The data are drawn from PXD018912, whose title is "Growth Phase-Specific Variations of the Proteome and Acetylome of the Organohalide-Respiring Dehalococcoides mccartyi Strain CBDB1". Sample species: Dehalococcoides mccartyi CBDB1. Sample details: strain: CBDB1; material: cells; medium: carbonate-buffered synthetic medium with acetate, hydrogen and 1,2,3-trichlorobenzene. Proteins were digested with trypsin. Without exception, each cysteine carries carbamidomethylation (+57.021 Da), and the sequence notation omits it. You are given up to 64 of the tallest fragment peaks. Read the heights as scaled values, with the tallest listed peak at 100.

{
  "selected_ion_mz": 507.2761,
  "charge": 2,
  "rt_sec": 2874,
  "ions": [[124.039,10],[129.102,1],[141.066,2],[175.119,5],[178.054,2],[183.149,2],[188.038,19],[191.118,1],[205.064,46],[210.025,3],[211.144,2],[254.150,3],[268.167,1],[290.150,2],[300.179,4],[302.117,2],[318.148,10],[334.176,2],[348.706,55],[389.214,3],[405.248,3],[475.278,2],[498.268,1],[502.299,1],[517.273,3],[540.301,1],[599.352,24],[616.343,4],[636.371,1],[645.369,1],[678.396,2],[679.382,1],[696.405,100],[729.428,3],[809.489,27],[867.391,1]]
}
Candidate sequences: {"GM(ox)LPPLVDR": 0.99}
PTMs: oxidation on M2
Chemical formula: C44H76N12O13S
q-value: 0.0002
From protein: DNA-directed RNA polymerase subunit beta' (rpoC, Q3ZX00)
Residues: 856-864
Species: Dehalococcoides mccartyi
Residues whose order the peaks leave open: G1-M2, V7-D8
Marked peaks: 141.07 -> b2-CH4SO | 175.12 -> y1 | 183.15 -> internal-LP-CO | 205.06 -> b2 | 211.14 -> internal-LP | 254.15 -> b3-CH4SO | 300.18 -> y5^2+ | 318.15 -> b3 | 348.71 -> y6^2+ | 389.21 -> y3 | 405.25 -> y7^2+ | 475.28 -> parent-CH4SO^2+ | 498.27 -> parent-H2O^2+ | 502.30 -> y4 | 599.35 -> y5 | 678.40 -> y6-H2O | 679.38 -> y6-NH3 | 696.41 -> y6 | 809.49 -> y7